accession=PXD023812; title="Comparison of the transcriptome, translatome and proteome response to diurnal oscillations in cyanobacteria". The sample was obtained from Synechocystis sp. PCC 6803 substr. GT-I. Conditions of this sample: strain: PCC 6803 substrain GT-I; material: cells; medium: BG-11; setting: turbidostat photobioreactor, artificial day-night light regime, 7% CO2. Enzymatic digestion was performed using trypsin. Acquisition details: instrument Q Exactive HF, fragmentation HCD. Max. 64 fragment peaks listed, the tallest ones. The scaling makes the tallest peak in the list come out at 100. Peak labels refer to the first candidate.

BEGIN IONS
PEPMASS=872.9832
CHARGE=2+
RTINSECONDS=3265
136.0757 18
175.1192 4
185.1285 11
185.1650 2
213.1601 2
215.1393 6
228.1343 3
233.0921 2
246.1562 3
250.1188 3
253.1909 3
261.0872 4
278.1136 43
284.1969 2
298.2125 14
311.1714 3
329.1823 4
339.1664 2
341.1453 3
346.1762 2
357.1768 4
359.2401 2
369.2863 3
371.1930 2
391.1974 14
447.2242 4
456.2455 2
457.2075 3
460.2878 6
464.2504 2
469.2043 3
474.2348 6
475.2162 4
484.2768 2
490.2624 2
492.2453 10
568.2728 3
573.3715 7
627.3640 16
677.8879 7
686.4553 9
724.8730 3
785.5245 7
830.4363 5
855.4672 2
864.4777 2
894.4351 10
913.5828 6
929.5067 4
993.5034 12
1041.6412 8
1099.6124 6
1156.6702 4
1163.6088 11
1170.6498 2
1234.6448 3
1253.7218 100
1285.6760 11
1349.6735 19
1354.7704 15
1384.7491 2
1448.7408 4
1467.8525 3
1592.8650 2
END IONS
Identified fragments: imm(Y) = 136.08 | y1 = 175.12 | internal-IA = 185.13 | internal-VI-CO = 185.17 | internal-VI = 213.16 | internal-LT = 215.14 | internal-NL = 228.13 | y2 = 246.16 | a2 = 250.12 | b2-NH3 = 261.09 | b2 = 278.11 | internal-NLT-H2O = 311.17 | internal-NLT = 329.18 | internal-PDQ = 341.15 | y3 = 359.24 | b3 = 391.20 | y4 = 460.29 | a4 = 464.25 | internal-PDQQ = 469.20 | b4-H2O = 474.23 | b4-NH3 = 475.22 | b4 = 492.25 | internal-PDQQV = 568.27 | y5 = 573.37 | y11(2+) = 627.36 | y12(2+) = 677.89 | y6 = 686.46 | y7 = 785.52 | parent-NH3(2+) = 864.48 | y8 = 913.58 | y9 = 1041.64 | y10 = 1156.67 | y11 = 1253.72 | b11 = 1285.68 | y12 = 1354.77 | y13 = 1467.85
First choice: YNLTPDQQVILTIAR
Estimated probability: 99%
Modified residues: none; Molecular formula: C78H129N21O24; Mass error: -0.0 ppm; Share of listed intensity explained: 73%; Cleavages seen: 13 of 14; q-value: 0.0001; Protein: Slr1076 protein (slr1076, P72911); Protein positions: 190-204; Protein's organism: Synechocystis sp.; Precursor neutral mass: 1743.952 Da